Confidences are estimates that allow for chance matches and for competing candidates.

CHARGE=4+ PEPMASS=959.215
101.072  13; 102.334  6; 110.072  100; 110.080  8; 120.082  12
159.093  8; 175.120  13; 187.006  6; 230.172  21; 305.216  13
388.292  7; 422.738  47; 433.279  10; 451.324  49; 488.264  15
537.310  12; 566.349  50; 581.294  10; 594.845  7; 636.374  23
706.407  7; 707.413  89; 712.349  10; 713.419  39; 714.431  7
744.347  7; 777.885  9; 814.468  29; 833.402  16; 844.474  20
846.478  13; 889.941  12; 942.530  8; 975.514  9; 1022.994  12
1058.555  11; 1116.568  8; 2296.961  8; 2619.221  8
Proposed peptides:
  (tmtpro)-MTVAHMWFDNQIHEADTTEDQSGATFDK(tmtpro) | 0.99
Mods: a TMTpro tag on the N-terminus and a TMTpro tag on K28
Intensity explained: 80%
Bonds covered: 16 of 27
Organism: Mus musculus
Fragment annotation: 101.072 [immonium Q], 110.072 [immonium H], 120.082 [immonium F], 159.093 [immonium W], 305.216 [intact tag], 422.738 [b5(2+)], 451.324 [y1], 488.264 [b6(2+)], 537.310 [b2], 566.349 [y2], 581.294 [b7(2+)], 636.374 [b3], 707.413 [b4], 712.349 [b9(2+)], 713.419 [y3], 744.347 [b16(3+)], 814.468 [y4], 833.402 [b11(2+)], 844.474 [b5], 889.941 [b12(2+)], 942.530 [y6], 975.514 [b6], 1022.994 [b14(2+)]

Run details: Sample source (organism): Mus musculus. The sample: material: medial prefrontal cortex. The protein sample was treated with trypsin for digestion. The experiment used Orbitrap Fusion Lumos as its mass spectrometer.